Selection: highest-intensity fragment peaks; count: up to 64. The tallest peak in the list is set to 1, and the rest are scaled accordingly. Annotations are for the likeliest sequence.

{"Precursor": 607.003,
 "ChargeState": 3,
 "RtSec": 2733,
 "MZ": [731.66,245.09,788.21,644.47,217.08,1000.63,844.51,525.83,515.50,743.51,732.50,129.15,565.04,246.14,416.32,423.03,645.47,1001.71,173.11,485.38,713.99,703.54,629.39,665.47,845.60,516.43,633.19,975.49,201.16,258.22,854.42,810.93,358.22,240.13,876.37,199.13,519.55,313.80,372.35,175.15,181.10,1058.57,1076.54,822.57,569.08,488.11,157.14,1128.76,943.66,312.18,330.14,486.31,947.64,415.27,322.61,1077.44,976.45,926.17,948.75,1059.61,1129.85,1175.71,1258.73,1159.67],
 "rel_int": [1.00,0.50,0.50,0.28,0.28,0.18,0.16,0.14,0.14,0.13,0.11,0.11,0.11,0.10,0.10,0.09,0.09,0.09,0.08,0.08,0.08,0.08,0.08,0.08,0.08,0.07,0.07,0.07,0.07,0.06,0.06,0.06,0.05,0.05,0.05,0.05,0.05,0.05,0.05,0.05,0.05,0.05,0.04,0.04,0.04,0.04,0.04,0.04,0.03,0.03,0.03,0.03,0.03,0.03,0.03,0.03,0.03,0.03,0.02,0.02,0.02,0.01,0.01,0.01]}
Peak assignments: y3 +IRK = 416.32, y4 +V = 515.50, y4^2 = 258.22, y5 +E = 644.47, y6 +V = 743.51, y6^2 = 372.35, y7 +T = 844.51, y7^2 = 423.03, y8 +V = 943.66, y9 +G = 1000.63, y10 +K = 1128.76, y10^2 = 565.04, y11^2 +E = 629.39, y13^2 +GF = 731.66, y14^2 +I = 788.21, y14^3 = 525.83, b2 +DE = 245.09, b3 +I = 358.22, b4 +G = 415.27, b8 = 876.37, b9 +V = 975.49, b10 +T = 1076.54, b11 +V = 1175.71, y1-18 = 129.15, b10-18 = 1058.57, a2 = 217.08, a3 = 330.14, y5 iso1 = 645.47, y7 iso1 = 845.60, b9 iso1 = 976.45, y9 iso1 = 1001.71, b10-18 iso1 = 1059.61, b10 iso1 = 1077.44, y10 iso1 = 1129.85
Proposed peptide: DEIGFEKGVTVEVIRK [0.99]
Chemical formula: C81H135N21O26
Calculated monoisotopic mass: 1817.9887 Da
Intensity explained: 75%
Protein's organism: Homo sapiens
Observed mass: 1817.987 Da
Residues the ladder does not order: D1-E2, I14-K16

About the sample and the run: organism=Homo sapiens. The sample: strain: MDA-MB-231; material: cell lysate; treatment: plated on fibrillar type I collagen; time: 90 min on collagen; extract: anti-GFP immunoprecipitation (GFP-Trap), on-bead digest. Peptides were produced with trypsin as the protease. The mass spectrometer used was Orbitrap Fusion, with HCD as the fragmentation method. Expect fragment mass errors of up to 0.5 m/z.